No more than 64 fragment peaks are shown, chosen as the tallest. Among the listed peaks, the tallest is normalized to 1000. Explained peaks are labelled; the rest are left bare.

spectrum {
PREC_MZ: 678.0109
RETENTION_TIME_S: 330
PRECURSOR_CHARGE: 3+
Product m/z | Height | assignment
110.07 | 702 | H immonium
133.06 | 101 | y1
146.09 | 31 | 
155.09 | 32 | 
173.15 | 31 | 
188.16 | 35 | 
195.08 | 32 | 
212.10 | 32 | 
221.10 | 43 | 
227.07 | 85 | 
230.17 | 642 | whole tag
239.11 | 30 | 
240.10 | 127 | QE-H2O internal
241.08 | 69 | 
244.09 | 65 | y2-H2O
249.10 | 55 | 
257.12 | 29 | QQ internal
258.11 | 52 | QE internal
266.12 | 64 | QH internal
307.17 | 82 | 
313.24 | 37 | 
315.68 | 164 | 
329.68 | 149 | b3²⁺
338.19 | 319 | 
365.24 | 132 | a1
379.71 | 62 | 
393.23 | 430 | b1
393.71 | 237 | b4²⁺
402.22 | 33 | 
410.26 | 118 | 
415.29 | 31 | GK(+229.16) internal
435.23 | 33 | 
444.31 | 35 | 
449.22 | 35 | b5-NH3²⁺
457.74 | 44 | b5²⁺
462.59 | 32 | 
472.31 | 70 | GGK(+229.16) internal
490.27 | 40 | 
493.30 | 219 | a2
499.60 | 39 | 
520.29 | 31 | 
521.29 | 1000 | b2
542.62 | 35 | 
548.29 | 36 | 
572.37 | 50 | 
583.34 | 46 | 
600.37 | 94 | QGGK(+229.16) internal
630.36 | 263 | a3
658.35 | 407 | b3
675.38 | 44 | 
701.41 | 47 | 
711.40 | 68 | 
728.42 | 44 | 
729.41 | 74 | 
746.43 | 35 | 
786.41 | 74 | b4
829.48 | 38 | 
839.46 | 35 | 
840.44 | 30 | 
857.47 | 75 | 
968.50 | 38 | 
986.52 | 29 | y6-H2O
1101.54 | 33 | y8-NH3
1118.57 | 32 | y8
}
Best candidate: (+229.16)-YQHQQGGK(+229.16)QEQEN (95%)
Molecular formula: C80[13C]8H136N24[15N]2O29; Monoisotopic mass: 2031.0176 Da; Mass error: -3.3 ppm; Intensity explained: 70%; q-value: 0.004; Neutral mass: 2031.011 Da

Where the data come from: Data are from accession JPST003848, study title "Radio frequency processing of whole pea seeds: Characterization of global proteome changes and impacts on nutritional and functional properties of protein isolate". The specimen is from Lathyrus oleraceus subsp. oleraceus. The sample: material: seed protein isolate. Proteins were digested with trypsin. Mass spectrometer: Q Exactive. Fragmentation method: HCD.